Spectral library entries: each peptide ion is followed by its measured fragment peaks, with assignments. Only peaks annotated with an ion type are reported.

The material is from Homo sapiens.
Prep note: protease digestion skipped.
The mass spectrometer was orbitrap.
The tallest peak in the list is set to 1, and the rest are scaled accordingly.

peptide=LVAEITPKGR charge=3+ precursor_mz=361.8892
84.081:0.022 = imm K-NH3
86.097:1.000 = imm L/I
102.056:0.043 = imm E
112.087:0.020 = imm R-NH3
171.113:0.082 = VA internal
173.092:0.158 = AE-CO internal
175.120:0.071 = y1
185.165:0.553 = a2
187.145:0.039 = IT-CO internal
201.087:0.265 = AE internal
213.161:0.079 = b2
215.139:0.105 = IT internal
226.154:0.022 = PK internal
232.141:0.035 = y2
300.157:0.055 = VAE internal
314.171:0.043 = AEI internal
327.209:0.050 = y6-H2O++
360.235:0.032 = y3
391.729:0.091 = y7-H2O++
415.218:0.033 = AEIT internal
457.289:0.737 = y4
485.788:0.052 = y9++
558.337:0.569 = y5
671.423:0.457 = y6
800.461:0.229 = y7
853.491:0.091 = y8-H2O
871.496:0.506 = y8
1083.651:0.023 = precursor
Certainty: 99%

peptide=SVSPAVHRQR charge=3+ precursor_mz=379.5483
112.088:0.042 = imm R-NH3
159.113:0.435 = a2
175.119:0.139 = y1
187.108:0.102 = b2
256.130:0.033 = b3-H2O
432.253:0.178 = y7++
466.763:0.029 = y8-H2O++
579.313:0.045 = y4-NH3
695.404:0.038 = y5
749.415:0.034 = y6-NH3
766.446:0.068 = y6
863.496:0.068 = y7
933.505:0.103 = y8-NH3
950.530:1.000 = y8
1049.594:0.036 = y9
Certainty: 99%